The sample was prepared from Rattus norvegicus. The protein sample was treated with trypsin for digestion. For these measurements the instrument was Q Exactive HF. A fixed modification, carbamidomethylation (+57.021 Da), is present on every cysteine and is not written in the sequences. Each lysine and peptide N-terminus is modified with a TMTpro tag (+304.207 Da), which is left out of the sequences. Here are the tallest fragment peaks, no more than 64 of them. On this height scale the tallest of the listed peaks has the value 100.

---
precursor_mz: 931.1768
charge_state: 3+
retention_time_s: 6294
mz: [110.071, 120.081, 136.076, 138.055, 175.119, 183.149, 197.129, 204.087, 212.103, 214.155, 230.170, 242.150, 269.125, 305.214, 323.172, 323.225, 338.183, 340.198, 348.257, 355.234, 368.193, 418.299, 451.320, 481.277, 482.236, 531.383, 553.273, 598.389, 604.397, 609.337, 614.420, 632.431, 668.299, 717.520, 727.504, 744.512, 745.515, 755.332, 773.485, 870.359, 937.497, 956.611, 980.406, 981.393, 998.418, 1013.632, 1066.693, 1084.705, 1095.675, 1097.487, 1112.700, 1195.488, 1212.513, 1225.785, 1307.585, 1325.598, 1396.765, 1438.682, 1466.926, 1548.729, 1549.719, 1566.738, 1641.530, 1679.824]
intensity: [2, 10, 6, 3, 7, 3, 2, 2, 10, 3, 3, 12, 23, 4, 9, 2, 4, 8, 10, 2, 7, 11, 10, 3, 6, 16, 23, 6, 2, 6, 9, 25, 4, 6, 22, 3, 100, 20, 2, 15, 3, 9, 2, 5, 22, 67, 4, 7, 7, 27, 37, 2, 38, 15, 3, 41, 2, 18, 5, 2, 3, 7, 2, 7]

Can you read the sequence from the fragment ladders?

The neutral mass of the precursor (m/z 931.1768, 3+) is 2790.509 Da.

y series (read from the C-terminus; start 19.018, water plus a proton):
y1 175.119: +156.101 = R
y2 338.183: +163.064 = Y
y4 482.236: +144.053 = a mass that would fit G + S
y5 553.273: +71.037 = A
y6 668.299: +115.026 = D
y7 755.332: +87.033 = S
y8 870.359: +115.027 = D
y9 998.418: +128.059 = Q
y10 1097.487: +99.069 = V
y11 1212.513: +115.026 = D
y12 1325.598: +113.085 = L/I
y13 1438.682: +113.084 = L/I
y14 1566.738: +128.056 = Q
y15 1679.824: +113.086 = L/I
Whole peptide (MH+) minus the last y ion: 1111.69 = a stretch of undetermined residues

b series, N-terminal end first, starting from the mass of a proton (1.007):
b1 418.299: +417.292 = L/I with the terminal +304.21
b2 531.383: +113.084 = L/I
b3 632.431: +101.048 = T
b4 745.515: +113.084 = L/I
b6 956.611: +211.096 = a mass that would fit N + P
b7 1013.632: +57.021 = G
b8 1112.700: +99.068 = V
b9 1225.785: +113.085 = L/I
b11 1466.926: +241.141 = a mass that would fit L/I + Q

These steps get as far as LLTL<211.096>GVLQLLDVQDSDA<144.053>YR, leaving the gaps open. I and L are not distinguished.

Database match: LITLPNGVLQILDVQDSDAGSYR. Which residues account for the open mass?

211.096: PN, 211.096 by calculation
144.053: GS, 144.053 by calculation
The peptide's calculated mass is 2790.509 Da.

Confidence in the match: very high, 99%
Annotated peaks:
immonium Y 136.076
y1 175.119
int PN 212.103
int LQ-28 214.155
int LQ 242.150
int PNG 269.125
intact tag 305.214
y2 338.183
int LQI 355.234
int PNGV 368.193
b1 418.299
int PNGVL 481.277
y4 482.236
b2 531.383
y5 553.273
int PNGVLQ 609.337
b3-18 614.420
b3 632.431
y6 668.299
a4 717.520
b4-18 727.504
b4 745.515
y7 755.332
y8 870.359
b6 956.611
y9-18 980.406
y9-17 981.393
y9 998.418
b7 1013.632
a8 1084.705
b8-17 1095.675
y10 1097.487
b8 1112.700
y11-17 1195.488
y11 1212.513
b9 1225.785
y12-18 1307.585
y12 1325.598
y13 1438.682
b11 1466.926
y14-18 1548.729
y14-17 1549.719
y14 1566.738
y15 1679.824